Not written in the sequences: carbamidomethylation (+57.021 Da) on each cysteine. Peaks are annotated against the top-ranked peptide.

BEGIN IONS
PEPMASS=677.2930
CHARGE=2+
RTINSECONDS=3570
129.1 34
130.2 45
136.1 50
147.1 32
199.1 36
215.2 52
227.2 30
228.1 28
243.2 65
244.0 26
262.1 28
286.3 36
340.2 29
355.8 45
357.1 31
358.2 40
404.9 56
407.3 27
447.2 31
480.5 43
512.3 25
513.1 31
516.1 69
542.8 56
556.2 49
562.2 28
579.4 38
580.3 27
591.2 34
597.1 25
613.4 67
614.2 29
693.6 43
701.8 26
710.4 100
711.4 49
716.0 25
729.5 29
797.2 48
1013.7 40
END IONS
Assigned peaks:
a2: 215.2
b2: 243.2
y2: 262.1
b3-H2O: 340.2
b3: 358.2
y7²⁺: 404.9
y4: 447.2
y6-H3PO4: 613.4
y7-H3PO4: 710.4
Proposed peptides:
#1 IEDTSPPS(ph)ANSR (0.75)
#2 IEDTSPPSANS(ph)R (0.15)
The peaks do not settle the modification site.
Protein match: Ino eighty subunit 4 (IES4, Q08561) | Location: 21-32 | Protein's organism: Saccharomyces cerevisiae | Measured neutral mass: 1352.571 Da

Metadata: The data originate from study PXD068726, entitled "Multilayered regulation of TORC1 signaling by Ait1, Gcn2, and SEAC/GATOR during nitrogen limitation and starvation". The sample was taken from Saccharomyces cerevisiae. Proteins were subjected to digestion with trypsin. The peptides were measured on Orbitrap Fusion Lumos. Fragment tolerance: 0.5 m/z.